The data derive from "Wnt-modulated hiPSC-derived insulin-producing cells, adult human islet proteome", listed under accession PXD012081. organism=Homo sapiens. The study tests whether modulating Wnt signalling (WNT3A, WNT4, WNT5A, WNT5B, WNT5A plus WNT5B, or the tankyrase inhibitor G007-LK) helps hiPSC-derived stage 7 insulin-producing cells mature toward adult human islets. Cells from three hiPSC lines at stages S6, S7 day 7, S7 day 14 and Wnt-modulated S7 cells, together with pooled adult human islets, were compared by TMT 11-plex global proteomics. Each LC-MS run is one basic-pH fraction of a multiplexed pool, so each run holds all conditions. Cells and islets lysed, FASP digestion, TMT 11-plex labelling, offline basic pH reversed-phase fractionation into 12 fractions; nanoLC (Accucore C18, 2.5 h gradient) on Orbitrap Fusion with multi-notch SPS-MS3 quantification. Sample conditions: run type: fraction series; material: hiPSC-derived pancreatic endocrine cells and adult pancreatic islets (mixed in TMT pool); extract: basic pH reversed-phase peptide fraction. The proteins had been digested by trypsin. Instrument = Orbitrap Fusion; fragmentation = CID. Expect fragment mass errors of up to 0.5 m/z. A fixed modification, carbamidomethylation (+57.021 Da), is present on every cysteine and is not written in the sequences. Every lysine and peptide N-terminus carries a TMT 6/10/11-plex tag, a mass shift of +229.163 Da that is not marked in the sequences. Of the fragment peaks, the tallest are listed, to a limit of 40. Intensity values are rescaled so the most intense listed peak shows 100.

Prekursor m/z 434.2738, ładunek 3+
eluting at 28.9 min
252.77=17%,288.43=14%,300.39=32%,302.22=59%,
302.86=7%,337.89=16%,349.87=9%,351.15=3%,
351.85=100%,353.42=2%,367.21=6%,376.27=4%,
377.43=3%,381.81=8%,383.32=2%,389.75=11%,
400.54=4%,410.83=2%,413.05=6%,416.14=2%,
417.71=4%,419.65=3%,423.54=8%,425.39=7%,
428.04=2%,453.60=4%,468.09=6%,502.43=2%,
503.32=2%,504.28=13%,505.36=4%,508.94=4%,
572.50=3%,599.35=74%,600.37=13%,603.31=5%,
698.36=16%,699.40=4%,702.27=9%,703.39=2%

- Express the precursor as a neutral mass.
  The expression (m/z − 1.00728) × 3 evaluates to 1299.800 Da.

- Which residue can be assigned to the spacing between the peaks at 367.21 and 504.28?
  Gap of 137.07 observed, consistent with residue mass 137.06 for histidine (H).

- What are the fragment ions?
  252.77: b2²⁺; 300.39: y5²⁺; 302.22: b3²⁺; 349.87: y6²⁺; 351.85: b4²⁺; 367.21: b1; 502.43: y4; 504.28: b2; 505.36: b2 M+1; 599.35: y5; 600.37: y5 M+1; 603.31: b3; 698.36: y6; 699.40: y6 M+1; 702.27: b4; 703.39: b4 M+1

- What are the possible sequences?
  1. HHVVPITLR (prob. 0.99)

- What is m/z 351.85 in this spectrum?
  The peak at m/z 351.85 is the ion b4²⁺, which here means the first 4 residues (HHVV), charge 2+.

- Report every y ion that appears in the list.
  y4, y5 and y6.

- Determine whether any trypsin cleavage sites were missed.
  No, none.